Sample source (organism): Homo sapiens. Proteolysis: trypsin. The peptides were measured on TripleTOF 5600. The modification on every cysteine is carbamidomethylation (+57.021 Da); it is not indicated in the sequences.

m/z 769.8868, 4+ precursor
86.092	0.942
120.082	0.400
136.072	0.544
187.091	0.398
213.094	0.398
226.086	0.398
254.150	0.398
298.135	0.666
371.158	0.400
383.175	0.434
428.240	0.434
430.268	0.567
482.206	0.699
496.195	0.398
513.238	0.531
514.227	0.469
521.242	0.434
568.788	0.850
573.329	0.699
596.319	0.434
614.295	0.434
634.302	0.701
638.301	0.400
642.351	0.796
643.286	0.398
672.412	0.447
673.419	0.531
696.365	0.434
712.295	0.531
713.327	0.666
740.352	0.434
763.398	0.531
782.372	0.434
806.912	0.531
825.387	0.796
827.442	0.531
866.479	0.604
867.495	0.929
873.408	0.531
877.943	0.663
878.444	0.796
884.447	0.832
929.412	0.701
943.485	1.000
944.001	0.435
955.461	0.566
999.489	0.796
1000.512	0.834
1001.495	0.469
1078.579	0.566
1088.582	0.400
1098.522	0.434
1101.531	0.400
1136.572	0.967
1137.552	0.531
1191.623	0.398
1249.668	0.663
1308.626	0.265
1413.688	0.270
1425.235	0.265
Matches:
#1 SVDVTNTTFLLMAASIYLHDQNPDAALR: 90%
Modifications: none
Error: -5.0 ppm
Share of listed intensity explained: 17%
Bond coverage: 7 of 27
Source protein: Coatomer subunit epsilon (COPE, O14579)
Residues: 111-138
Observed mass: 3075.518 Da
Annotated peaks:
* 884.447 = y8
* 642.351 = y6
* 878.444 = y16^2 M+1
* 999.489 = y9
* 877.943 = y16^2
* 763.398 = y13^2
* 806.912 = y14^2
* 120.082 = Imm-F
* 1191.623 = b11